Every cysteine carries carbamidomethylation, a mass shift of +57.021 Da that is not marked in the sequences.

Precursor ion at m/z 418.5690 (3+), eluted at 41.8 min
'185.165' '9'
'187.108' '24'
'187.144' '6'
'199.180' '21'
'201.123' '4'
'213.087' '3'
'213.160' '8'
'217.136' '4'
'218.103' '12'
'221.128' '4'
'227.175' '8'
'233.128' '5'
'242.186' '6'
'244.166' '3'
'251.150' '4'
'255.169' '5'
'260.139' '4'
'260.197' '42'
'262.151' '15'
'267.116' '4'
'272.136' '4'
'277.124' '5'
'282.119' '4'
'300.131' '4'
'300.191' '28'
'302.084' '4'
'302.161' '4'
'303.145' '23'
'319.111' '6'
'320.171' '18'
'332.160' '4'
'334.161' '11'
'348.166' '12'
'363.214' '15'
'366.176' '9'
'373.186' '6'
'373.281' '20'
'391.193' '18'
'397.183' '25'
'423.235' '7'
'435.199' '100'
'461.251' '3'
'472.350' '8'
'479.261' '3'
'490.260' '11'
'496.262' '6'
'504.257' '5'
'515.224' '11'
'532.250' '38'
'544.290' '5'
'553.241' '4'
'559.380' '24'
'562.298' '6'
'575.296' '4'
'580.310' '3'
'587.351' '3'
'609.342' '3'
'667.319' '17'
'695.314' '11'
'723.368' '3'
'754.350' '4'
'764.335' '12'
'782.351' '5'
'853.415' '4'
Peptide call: YRDPYSVIIK
ID confidence: very strong
Monoisotopic mass: 1252.6816 Da
Precursor error: +2.9 ppm
Bonds covered: 7 of 9
Protein: Nucleolar GTP-binding protein 2 (LMXM_05_0460, E9AKF2)
Residues: 101-110
Neutral mass: 1252.685 Da
Residues the ladder does not order: Y1-R2, I9-K10
Fragment ions:
'185.165' '9' (internal VI-CO)
'187.108' '24' (internal SV)
'187.144' '6' (y3²⁺)
'199.180' '21' (internal II-CO)
'201.123' '4' (unassigned)
'213.087' '3' (internal DP)
'213.160' '8' (internal VI)
'217.136' '4' (unassigned)
'218.103' '12' (b3²⁺)
'221.128' '4' (unassigned)
'227.175' '8' (internal II)
'233.128' '5' (unassigned)
'242.186' '6' (y2-H2O)
'244.166' '3' (unassigned)
'251.150' '4' (unassigned)
'255.169' '5' (unassigned)
'260.139' '4' (unassigned)
'260.197' '42' (y2)
'262.151' '15' (unassigned)
'267.116' '4' (unassigned)
'272.136' '4' (internal RD)
'277.124' '5' (unassigned)
'282.119' '4' (unassigned)
'300.131' '4' (unassigned)
'300.191' '28' (internal SVI)
'302.084' '4' (unassigned)
'302.161' '4' (b2-H2O)
'303.145' '23' (b2-NH3)
'319.111' '6' (unassigned)
'320.171' '18' (b2)
'332.160' '4' (unassigned)
'334.161' '11' (unassigned)
'348.166' '12' (unassigned)
'363.214' '15' (unassigned)
'366.176' '9' (unassigned)
'373.186' '6' (unassigned)
'373.281' '20' (y3)
'391.193' '18' (unassigned)
'397.183' '25' (unassigned)
'423.235' '7' (unassigned)
'435.199' '100' (b3)
'461.251' '3' (unassigned)
'472.350' '8' (y4)
'479.261' '3' (unassigned)
'490.260' '11' (unassigned)
'496.262' '6' (unassigned)
'504.257' '5' (a4)
'515.224' '11' (b4-NH3)
'532.250' '38' (b4)
'544.290' '5' (unassigned)
'553.241' '4' (unassigned)
'559.380' '24' (y5)
'562.298' '6' (unassigned)
'575.296' '4' (unassigned)
'580.310' '3' (unassigned)
'587.351' '3' (unassigned)
'609.342' '3' (unassigned)
'667.319' '17' (a5)
'695.314' '11' (b5)
'723.368' '3' (unassigned)
'754.350' '4' (a6)
'764.335' '12' (b6-H2O)
'782.351' '5' (b6)
'853.415' '4' (unassigned)

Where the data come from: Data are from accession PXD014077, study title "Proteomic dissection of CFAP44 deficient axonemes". The specimen is from Leishmania mexicana MHOM/GT/2001/U1103. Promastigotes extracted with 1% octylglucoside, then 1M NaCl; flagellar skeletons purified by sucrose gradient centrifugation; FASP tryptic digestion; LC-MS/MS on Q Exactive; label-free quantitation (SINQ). Experimental condition: strain: MHOM/GT/2001/U1103 Cas9 T7; material: flagellar skeletons (axonemes) of promastigotes; genotype: parental (Cas9 T7); extract: detergent- and salt-insoluble flagellar skeleton fraction. Peptides were produced with trypsin as the protease. Note that the data were acquired on Q Exactive with HCD fragmentation.